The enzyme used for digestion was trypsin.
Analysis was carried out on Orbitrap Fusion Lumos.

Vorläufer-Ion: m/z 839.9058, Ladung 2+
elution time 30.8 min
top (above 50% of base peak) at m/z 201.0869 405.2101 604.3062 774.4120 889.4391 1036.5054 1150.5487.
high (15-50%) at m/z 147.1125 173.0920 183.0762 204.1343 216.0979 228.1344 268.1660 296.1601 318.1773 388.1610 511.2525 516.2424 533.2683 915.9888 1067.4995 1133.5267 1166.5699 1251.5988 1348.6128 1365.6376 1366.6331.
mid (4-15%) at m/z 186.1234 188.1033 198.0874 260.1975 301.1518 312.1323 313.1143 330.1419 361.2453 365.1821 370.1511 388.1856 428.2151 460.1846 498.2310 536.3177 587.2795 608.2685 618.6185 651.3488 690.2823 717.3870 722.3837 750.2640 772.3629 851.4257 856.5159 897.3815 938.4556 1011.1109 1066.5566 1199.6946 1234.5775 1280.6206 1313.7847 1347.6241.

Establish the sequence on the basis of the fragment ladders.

The neutral mass is 1677.797 Da for the 2+ precursor at m/z 839.9058.

Reading from the C-terminal end, the y series starts at water plus a proton (19.018):
y1 147.1125: +128.0947 = K
y2 204.1343: +57.0218 = G
y3 318.1773: +114.0430 = N
y4 405.2101: +87.0328 = S
y5 533.2683: +128.0582 = Q
y6 604.3062: +71.0379 = A
y7 717.3870: +113.0808 = L/I
y8 774.4120: +57.0250 = G
y9 889.4391: +115.0271 = D
y10 1036.5054: +147.0663 = F
y11 1150.5487: +114.0433 = N
y12 1251.5988: +101.0501 = T
y13 1365.6376: +114.0388 = N
What remains between the final y ion and the whole peptide (MH+)? 313.17 = an open gap

From the N-terminus, the b series, with one proton (1.007) as its origin:
b2 201.0869: +200.0796 = a gap that may be A + E (this step gives no order)
b4 428.2151: +227.1282 = a gap that may be A + R, or L/I + N, or Q + V (this step gives no order)

Across the two ladders, b 201.0869 to the complement of y 1365.6376: 113.09 = L/I

These steps get as far as <200.0796>LNTNFDGLAQSNGK, leaving the gaps open. Leu and Ile weigh the same, so both are written L.

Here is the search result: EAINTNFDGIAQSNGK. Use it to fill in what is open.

- EA: calculated 200.080, observed 200.0796
The peptide's calculated mass is 1677.796 Da.

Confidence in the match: very high
Marked peaks:
mz,ion
147.11,y(1)
173.09,a(2)
183.08,b(2)-H2O
186.12,y(2)-H2O
188.10,int NT-CO
198.09,int NT-H2O
201.09,b(2)
204.13,y(2)
216.10,int NT
228.13,int IN
296.16,b(3)-H2O
301.15,y(3)-NH3
312.13,int NTN-H2O
318.18,y(3)
330.14,int NTN
388.19,y(4)-NH3
405.21,y(4)
428.22,b(4)
511.25,b(5)-H2O
516.24,y(5)-NH3
533.27,y(5)
587.28,y(6)-NH3
604.31,y(6)
717.39,y(7)
772.36,b(7)-H2O
774.41,y(8)
889.44,y(9)
1036.51,y(10)
1133.53,y(11)-NH3
1150.55,y(11)
1234.58,y(12)-NH3
1251.60,y(12)
1347.62,y(13)-H2O
1348.61,y(13)-NH3
1365.64,y(13)
1366.63,y(13) iso1
Probable second peptide in the scan: ASQNNVESEADFTLR [z=2] - y(4) 536.32, y(5) 651.35, y(6) 722.38, y(7) 851.43, y(8) 938.46, y(9) 1067.50, y(10) 1166.57, y(11) 1280.62